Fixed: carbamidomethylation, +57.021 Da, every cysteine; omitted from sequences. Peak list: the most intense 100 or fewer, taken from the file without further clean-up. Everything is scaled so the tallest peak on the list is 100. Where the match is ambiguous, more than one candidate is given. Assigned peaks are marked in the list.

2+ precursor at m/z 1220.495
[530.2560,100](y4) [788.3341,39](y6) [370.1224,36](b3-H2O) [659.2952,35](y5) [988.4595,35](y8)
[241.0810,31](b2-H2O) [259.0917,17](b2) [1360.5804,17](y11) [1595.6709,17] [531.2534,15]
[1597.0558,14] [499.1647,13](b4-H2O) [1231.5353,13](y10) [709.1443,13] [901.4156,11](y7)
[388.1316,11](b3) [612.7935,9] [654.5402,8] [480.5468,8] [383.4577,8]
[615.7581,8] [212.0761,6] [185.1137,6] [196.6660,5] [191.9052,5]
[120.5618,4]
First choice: EEEEEEASFENESIEEPEER (fairly confident)
Calculated mass: 2438.9721 Da | Cleavages seen: 9 of 19 | Taxon: Homo sapiens | Measured neutral mass: 2438.975 Da | Residues whose order the peaks leave open: E4-F9, N11-E12, P17-R20

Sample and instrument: Material from Homo sapiens was analysed. Digestion: trypsin. Fragmentation was done with HCD.